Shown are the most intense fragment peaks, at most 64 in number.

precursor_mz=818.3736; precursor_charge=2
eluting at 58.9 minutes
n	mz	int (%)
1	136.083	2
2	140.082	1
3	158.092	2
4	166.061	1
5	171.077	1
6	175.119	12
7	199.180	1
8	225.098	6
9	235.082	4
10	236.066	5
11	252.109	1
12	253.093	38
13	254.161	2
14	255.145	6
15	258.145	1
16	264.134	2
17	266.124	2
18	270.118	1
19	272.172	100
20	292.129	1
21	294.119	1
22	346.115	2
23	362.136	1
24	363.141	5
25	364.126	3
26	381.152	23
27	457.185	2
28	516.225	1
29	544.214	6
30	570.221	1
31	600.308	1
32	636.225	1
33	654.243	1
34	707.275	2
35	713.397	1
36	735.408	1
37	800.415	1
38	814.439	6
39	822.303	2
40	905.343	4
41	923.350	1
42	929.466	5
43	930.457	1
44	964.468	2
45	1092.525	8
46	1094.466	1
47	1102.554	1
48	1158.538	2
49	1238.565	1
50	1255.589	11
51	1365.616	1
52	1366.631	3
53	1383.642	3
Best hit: DHQYYDTIVNDPR (99%)
Mass error: +0.1 ppm; Order not fixed by the main ion series: D1-H2, V9-D11
Annotation: {"272.172": "y2", "253.093": "b2", "381.152": "b3", "175.119": "y1", "1255.589": "y10", "1092.525": "y9", "225.098": "a2", "544.214": "b4", "814.439": "y7", "255.145": "y2-17", "363.141": "b3-18", "929.466": "y8", "905.343": "b7-18", "235.082": "b2-18", "1383.642": "y11", "364.126": "b3-17", "1366.631": "y11-17", "254.161": "y2-18", "707.275": "b5", "266.124": "int(HQ)", "158.092": "y1-17", "822.303": "b6", "264.134": "int(QY-28)", "292.129": "int(QY)", "923.350": "b7", "713.397": "y6", "600.308": "y5", "1238.565": "y10-17", "570.221": "int(QYYD)"}

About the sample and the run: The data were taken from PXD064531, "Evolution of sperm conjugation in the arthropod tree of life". Cleaved with trypsin. Mass spectrometer: Orbitrap Fusion Lumos.